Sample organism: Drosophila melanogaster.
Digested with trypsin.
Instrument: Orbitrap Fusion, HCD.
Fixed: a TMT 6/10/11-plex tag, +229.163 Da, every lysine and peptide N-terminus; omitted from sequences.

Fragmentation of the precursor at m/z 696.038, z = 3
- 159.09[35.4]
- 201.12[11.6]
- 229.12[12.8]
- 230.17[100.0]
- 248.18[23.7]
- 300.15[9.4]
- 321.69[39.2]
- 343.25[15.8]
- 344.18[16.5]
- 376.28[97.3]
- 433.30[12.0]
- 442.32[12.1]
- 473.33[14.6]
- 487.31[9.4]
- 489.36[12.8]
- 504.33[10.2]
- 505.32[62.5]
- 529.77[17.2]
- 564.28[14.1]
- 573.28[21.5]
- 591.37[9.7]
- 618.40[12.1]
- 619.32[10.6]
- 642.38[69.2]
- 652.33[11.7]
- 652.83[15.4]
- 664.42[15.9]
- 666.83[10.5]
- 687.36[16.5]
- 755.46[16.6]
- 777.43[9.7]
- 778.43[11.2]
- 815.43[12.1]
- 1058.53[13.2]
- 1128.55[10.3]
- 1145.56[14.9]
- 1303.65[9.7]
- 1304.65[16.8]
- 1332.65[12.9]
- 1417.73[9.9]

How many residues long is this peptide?
Its length is 13 residues.

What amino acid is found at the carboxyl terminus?
Lysine [K].

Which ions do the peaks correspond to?
376.28 = y_1; 505.32 = y_2; 642.38 = y_3; 321.69 = y_3++; 755.46 = y_4; 687.36 = b_4; 344.18 = b_4++; 1058.53 = b_7; 529.77 = b_7++; 1145.56 = b_8; 573.28 = b_8++; 487.31 = y_2-H2O; 564.28 = b_8-H2O++; 159.09 = imm. W; 230.17 = whole tag

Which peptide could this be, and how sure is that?
RDADELESWIHEK
Match confidence: very high
Other contenders: -

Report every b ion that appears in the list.
b4, b7 and b8.

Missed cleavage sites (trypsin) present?
Total missed: 1 (after R1).

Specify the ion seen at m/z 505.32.
What appears at m/z 505.32 is y_2, namely the last 2 residues (EK), charge 1+.

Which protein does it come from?
Spectrin alpha chain (alpha-Spec, P13395), residues 54 to 66.